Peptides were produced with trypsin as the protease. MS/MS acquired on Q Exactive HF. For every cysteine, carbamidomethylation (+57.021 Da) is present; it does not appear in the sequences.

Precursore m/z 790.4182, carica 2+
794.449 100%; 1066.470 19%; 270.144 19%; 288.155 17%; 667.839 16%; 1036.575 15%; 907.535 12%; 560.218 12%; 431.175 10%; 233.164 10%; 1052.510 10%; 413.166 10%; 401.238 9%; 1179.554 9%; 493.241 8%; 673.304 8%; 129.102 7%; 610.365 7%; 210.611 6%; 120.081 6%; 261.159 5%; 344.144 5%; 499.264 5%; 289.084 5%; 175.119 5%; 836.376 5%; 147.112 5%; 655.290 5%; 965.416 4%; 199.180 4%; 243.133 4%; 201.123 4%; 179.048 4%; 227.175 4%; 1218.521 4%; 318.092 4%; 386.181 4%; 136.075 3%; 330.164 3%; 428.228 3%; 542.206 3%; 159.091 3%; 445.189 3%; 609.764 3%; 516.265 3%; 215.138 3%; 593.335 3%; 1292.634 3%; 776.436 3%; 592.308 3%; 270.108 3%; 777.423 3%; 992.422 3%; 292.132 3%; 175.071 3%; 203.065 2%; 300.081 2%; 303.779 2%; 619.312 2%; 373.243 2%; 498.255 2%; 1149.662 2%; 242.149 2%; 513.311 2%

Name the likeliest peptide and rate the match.
* IDDSIEIPSPPLQR	confident

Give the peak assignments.
175.119 y1 | 513.311 y4 | 610.365 y5 | 794.449 y7 | 907.535 y8 | 1036.575 y9 | 1149.662 y10 | 344.144 b3 | 431.175 b4 | 673.304 b6 | 593.335 y5-NH3 | 776.436 y7-H2O | 777.423 y7-NH3 | 413.166 b4-H2O | 655.290 b6-H2O | 201.123 a2 | 203.065 int. DS | 215.138 int. IE-CO | 242.149 int. LQ | 243.133 int. IE | 300.081 int. DDS-H2O | 318.092 int. DDS | 330.164 int. SIE | 445.189 int. DSIE
Looks chimeric with: SSLLITEEDVTNMK (2+, m/z 790.39): 147.112 y1 | 175.071 b2 | 288.155 b3 | 401.238 b4 | 493.241 y4 | 592.308 y5 | 836.376 y7 | 965.416 y8 | 1066.470 y9 | 1179.554 y10 | 1292.634 y11